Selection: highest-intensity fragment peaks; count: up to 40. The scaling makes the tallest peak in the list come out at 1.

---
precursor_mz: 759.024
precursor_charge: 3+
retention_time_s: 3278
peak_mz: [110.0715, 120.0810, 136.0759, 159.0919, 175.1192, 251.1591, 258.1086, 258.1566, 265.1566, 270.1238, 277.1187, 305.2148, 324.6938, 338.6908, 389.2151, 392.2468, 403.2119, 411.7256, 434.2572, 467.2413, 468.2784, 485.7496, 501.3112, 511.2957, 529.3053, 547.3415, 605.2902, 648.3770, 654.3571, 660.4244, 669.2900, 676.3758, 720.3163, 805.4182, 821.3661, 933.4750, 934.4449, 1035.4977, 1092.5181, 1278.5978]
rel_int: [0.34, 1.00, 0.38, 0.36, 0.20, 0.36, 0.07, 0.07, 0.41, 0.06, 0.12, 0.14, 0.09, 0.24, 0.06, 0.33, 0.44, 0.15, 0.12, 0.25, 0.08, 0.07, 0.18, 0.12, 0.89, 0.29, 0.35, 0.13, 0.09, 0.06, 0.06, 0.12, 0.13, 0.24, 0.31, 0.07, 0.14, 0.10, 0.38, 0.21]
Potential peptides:
1) [TMTpro]-SHFEQWGTLTDC[Methylthio]VVM[Oxidation]R [strong]
Chemical formula: C92[13C]7H152N24[15N]2O29S3
Calculated monoisotopic mass: 2274.0556 Da
Intensity explained: 80%
Backbone bonds with an ion: 7 of 15
Observed mass: 2274.050 Da
Residues the ladder does not order: W6-D11, C12-M15
Fragment annotation:
- 110.0715: Imm-H
- 120.0810: Imm-F
- 159.0919: Imm-W
- 175.1192: y(1)
- 258.1086: int. EQ
- 258.1566: y(2)-CH4SO
- 265.1566: b(2) 2+
- 277.1187: int. FE
- 305.2148: whole tag
- 338.6908: b(3) 2+
- 392.2468: b(1)
- 403.2119: b(4) 2+
- 467.2413: b(5) 2+
- 501.3112: a(2)
- 511.2957: b(2)-H2O
- 529.3053: b(2)
- 605.2902: y(5)-CH4SO
- 648.3770: a(3)
- 669.2900: y(5)
- 676.3758: b(3)
- 720.3163: y(6)-CH4SO
- 805.4182: b(4)
- 821.3661: y(7)-CH4SO
- 933.4750: b(5)
- 934.4449: y(8)-CH4SO
- 1035.4977: y(9)-CH4SO
- 1092.5181: y(10)-CH4SO
- 1278.5978: y(11)-CH4SO

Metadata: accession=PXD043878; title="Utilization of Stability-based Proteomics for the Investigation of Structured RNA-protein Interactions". Sample origin: Homo sapiens. Sample conditions: strain: LNCaP; material: nuclear lysate. enzyme=trypsin. The spectra come from Orbitrap Exploris 480, and fragmentation was by HCD.